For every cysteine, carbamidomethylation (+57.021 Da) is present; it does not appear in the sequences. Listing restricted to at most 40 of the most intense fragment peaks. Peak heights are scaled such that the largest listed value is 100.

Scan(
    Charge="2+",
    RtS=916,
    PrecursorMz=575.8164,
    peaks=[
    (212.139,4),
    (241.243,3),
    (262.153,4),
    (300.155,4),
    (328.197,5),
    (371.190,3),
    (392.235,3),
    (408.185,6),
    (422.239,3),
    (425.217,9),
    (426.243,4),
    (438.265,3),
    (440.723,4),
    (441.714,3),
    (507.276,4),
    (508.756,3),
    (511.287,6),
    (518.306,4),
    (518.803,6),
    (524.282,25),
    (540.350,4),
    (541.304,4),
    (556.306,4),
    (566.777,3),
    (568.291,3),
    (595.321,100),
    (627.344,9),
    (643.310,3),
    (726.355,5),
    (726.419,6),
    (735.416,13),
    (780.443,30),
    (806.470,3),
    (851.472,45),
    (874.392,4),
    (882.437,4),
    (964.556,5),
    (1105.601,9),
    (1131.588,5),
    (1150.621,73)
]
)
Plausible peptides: {"DALAKNLYSR": "moderate", "DALAKNIYSR": "very low"}
Measured neutral mass: 1149.618 Da
Ions assigned under the best match: 262.153 = y2+; 300.155 = b3+; 371.190 = b4+; 408.185 = y3-NH3+; 425.217 = y3+; 426.243 = y7++; 518.306 = y9++; 595.321 = b6-H2O+; 726.419 = b7+; 780.443 = y6+; 851.472 = y7+; 964.556 = y8+; 1150.621 = p+

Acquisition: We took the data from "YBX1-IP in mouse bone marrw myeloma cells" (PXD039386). The sample was prepared from Mus musculus. Conditions of this sample: material: bone marrow myeloma cells; treatment: immunoprecipitation with anti-YBX1 antibody; extract: YBX1 immunoprecipitate, in-gel trypsin digest. Protein cleavage by trypsin. Peptides were fragmented with CID and the spectra were recorded on Q Exactive HF.